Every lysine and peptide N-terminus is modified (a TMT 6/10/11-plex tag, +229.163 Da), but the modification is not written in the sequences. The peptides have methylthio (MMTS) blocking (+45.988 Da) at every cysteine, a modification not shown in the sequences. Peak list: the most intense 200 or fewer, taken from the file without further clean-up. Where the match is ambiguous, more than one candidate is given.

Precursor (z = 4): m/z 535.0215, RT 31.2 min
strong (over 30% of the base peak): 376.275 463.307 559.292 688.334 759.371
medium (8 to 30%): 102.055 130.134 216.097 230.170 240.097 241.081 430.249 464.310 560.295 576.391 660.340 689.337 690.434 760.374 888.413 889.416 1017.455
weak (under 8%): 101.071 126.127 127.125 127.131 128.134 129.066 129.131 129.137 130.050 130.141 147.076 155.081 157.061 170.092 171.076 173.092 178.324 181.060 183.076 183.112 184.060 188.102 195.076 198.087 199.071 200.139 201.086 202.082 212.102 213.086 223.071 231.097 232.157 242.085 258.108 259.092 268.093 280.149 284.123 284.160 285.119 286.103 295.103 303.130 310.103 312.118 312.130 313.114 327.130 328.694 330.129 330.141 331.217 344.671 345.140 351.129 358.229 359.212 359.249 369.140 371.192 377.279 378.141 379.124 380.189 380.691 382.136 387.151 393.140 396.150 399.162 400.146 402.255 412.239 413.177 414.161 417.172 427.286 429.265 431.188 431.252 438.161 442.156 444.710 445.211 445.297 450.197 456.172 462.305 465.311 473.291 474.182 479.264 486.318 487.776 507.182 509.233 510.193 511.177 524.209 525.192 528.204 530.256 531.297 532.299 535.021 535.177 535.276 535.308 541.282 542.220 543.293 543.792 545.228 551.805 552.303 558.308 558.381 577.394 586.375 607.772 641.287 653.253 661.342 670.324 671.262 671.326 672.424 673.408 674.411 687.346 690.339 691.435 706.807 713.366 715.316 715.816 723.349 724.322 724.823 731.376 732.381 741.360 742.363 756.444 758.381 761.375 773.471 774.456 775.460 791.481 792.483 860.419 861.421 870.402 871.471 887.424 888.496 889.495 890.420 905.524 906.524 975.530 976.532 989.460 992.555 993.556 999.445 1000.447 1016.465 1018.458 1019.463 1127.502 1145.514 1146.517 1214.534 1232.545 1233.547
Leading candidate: Q[Deamidated]AEEAEEQSNTNLSK - high, 99%
Mods: deamidation on Q1 | Calculated mass: 2136.0588 Da | Precursor error: -0.9 ppm | Explained intensity: 86% | Cleavages seen: 14 of 14 | From protein: Myosin-2 (Myh2, G3UW82) | Location: 1888-1902 | Order not fixed by the main ion series: none
Interpreted peaks: 101.07 immonium Q; 102.06 immonium E; 126.13 reporter; 127.13 reporter; 127.13 reporter; 128.13 reporter; 129.13 reporter; 129.14 reporter; 130.13 reporter; 130.14 reporter; 173.09 internal AE-CO; 183.08 internal AE-H2O; 188.10 internal QS-CO; 198.09 internal QS-H2O; 201.09 internal AE; 202.08 internal SN; 216.10 internal QS; 230.17 tag ion; 231.10 internal EE-CO; 232.16 y2++; 240.10 internal EQ-H2O; 241.08 internal EE-H2O; 242.09 internal EE-H2O iso1; 258.11 internal EQ; 259.09 internal EE; 285.12 internal SNT-H2O; 303.13 internal SNT; 312.12 internal AEE-H2O; 312.13 internal QSN-H2O; 327.13 internal EQS-H2O; 330.13 internal AEE; 330.14 internal QSN; 331.22 a1; 345.14 internal EQS; 359.21 b1; 359.25 y1-NH3; 369.14 internal EEQ-H2O; 376.28 y1; 377.28 y1 iso1; 387.15 internal EEQ; 402.26 a2; 412.24 b2-H2O; 417.17 internal SNTN; 430.25 b2; 431.19 internal QSNT; 431.25 b2 iso1; 445.30 y2-H2O; 463.31 y2; 464.31 y2 iso1; 465.31 y2 iso2; 474.18 internal EEQS; 487.78 y7-H2O++; 531.30 a3; 532.30 a3 iso1; 535.02 p++++; 535.28 p++++ iso1; 541.28 b3-H2O; 551.81 y8-H2O++; 552.30 y8-H2O++ iso1; 558.38 y3-H2O; 559.29 b3; 560.30 b3 iso1; 576.39 y3; 577.39 y3 iso1; 660.34 a4; 661.34 a4 iso1; 670.32 b4-H2O; 671.33 b4-H2O iso1; 672.42 y4-H2O; 673.41 y4-NH3; 674.41 y4-NH3 iso1; 688.33 b4; 689.34 b4 iso1; 690.34 b4 iso2; 690.43 y4; 691.44 y4 iso1; 731.38 a5; 732.38 a5 iso1; 741.36 b5-H2O; 742.36 b5-H2O iso1; 759.37 b5; 760.37 b5 iso1; 761.38 b5 iso2; 773.47 y5-H2O; 774.46 y5-NH3; 775.46 y5-NH3 iso1; 791.48 y5; 792.48 y5 iso1; 860.42 a6; 861.42 a6 iso1; 870.40 b6-H2O; 888.41 b6; 888.50 y6-NH3; 889.42 b6 iso1; 889.50 y6-NH3 iso1; 890.42 b6 iso2; 905.52 y6; 906.52 y6 iso1; 975.53 y7-NH3; 976.53 y7-NH3 iso1; 989.46 a7; 992.56 y7; 993.56 y7 iso1; 999.45 b7-H2O; 1000.45 b7-H2O iso1; 1017.46 b7; 1018.46 b7 iso1; 1019.46 b7 iso2; 1127.50 b8-H2O; 1145.51 b8; 1146.52 b8 iso1; 1214.53 b9-H2O; 1232.55 b9; 1233.55 b9 iso1

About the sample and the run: The sample material stems from Mus musculus. Experimental condition: strain: C57BL/6J; material: quadriceps muscle; extract: TiO2 phosphopeptide enrichment (acetyl-lysine flow-through); sex: female; mixed groups: young, aged, aged + Corylin, pooled reference. Protease used: trypsin. Acquired on Orbitrap Fusion Lumos.